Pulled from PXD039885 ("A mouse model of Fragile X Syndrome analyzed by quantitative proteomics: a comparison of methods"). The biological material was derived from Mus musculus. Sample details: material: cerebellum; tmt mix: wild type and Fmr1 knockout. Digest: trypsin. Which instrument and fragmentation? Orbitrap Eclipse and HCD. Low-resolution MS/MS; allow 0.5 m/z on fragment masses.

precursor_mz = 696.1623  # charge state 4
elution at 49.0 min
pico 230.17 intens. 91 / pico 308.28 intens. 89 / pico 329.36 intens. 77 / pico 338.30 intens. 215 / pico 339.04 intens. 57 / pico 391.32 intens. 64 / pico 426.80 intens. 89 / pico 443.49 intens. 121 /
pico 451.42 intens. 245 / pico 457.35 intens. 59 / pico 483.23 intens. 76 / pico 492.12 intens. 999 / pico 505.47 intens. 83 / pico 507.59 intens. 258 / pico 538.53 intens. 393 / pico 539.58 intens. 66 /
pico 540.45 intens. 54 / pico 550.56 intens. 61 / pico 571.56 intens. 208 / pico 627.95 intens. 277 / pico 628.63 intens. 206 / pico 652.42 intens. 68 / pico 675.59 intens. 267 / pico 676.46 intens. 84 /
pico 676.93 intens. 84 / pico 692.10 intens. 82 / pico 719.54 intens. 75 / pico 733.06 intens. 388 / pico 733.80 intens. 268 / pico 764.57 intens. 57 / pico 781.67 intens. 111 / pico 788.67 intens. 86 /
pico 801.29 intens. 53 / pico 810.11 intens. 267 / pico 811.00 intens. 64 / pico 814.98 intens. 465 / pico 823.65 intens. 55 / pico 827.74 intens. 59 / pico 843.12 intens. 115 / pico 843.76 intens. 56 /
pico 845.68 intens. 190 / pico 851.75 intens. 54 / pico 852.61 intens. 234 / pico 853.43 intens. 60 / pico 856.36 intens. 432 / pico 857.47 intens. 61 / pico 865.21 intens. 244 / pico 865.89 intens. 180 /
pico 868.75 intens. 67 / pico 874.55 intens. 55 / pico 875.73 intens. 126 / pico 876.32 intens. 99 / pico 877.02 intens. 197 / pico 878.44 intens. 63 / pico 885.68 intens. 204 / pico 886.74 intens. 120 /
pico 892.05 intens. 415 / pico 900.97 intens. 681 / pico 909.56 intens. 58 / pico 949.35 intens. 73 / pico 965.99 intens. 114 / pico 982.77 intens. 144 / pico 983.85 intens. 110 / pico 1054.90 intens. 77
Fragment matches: 451.42 = y1 | 538.53 = y2 | 675.59 = y3 | 338.30 = y3++ | 788.67 = y4 | 885.68 = y5 | 443.49 = y5++ | 982.77 = y6 | 492.12 = y6++ | 764.57 = y11++ | 507.59 = b6++ | 571.56 = b7++ | 627.95 = b8++ | 733.06 = b10++ | 865.21 = b12++ | 900.97 = b13++ | 949.35 = b14++ | 868.75 = y5-NH3 | 876.32 = y13-H2O++ | 856.36 = b12-H2O++ | 692.10 = precursor-H2O++++ | 539.58 = y2 13C | 886.74 = y5 13C | 983.85 = y6 13C
Sequence: (tmtpro)-QLVRPDQLPIYTAPPLHSK(tmtpro) (almost certain)
Monoisotopic mass: 2780.6198 Da
Mass error: +0.1 ppm
Bonds covered: 11 of 18
Source protein: MICOS complex subunit Mic27 (Apool, Q78IK4)
Protein's organism: Mus musculus
Neutral mass: 2780.620 Da
Order taken from the database: Q1-D6, P9-I10, Y11-T12